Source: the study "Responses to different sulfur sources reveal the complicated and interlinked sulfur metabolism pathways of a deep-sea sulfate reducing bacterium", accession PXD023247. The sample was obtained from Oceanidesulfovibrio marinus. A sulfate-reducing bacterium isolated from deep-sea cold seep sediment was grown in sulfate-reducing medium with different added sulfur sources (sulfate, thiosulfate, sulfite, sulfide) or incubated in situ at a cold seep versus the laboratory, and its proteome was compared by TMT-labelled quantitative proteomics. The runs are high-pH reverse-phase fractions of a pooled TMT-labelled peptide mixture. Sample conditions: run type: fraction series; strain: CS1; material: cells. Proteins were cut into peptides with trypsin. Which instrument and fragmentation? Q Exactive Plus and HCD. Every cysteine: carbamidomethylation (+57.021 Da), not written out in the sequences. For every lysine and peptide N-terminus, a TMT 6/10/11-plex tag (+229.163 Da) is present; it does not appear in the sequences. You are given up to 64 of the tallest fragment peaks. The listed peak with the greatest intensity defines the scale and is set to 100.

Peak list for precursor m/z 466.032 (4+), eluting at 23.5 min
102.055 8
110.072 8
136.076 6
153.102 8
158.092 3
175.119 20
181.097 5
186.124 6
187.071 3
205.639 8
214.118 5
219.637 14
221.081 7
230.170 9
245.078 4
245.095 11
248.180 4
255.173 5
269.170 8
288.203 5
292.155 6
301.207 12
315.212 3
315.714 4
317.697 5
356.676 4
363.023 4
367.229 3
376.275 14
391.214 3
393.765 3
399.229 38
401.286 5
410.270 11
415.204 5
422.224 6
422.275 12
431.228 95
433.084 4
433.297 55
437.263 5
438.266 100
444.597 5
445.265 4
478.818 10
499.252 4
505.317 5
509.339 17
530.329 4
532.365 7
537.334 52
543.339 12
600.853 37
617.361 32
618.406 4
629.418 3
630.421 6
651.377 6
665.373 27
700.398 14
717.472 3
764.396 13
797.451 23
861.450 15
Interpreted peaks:
376.275: y1
433.297: y2
532.365: y3
393.765: b3²⁺
422.275: b4²⁺
478.818: b5²⁺
543.339: b6²⁺
600.853: b7²⁺
665.373: b8²⁺
102.055: Imm-E
230.170: intact tag
Putative peptide: KAQGIEDEVGK, very high
PTMs: only the fixed ones
Molecular formula: C73[13C]12H144N17[15N]3O25
Share of listed intensity explained: 23%
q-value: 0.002
From protein: Carboxymuconolactone decarboxylase (DQK91_16445, A0A6P1ZD54)
Protein positions: 104-114
Organism: Oceanidesulfovibrio marinus
Precursor neutral mass: 1860.099 Da
Order taken from the database: K1-Q3
Another precursor seems to contribute: AHVPM(ox)SEILR, 3+, precursor 466.60. Ions: y1 175.119, y2 288.203, y3 401.286, b2 438.266, y4 530.329, b3 537.334, y5 617.361, y6 764.396, y7 861.450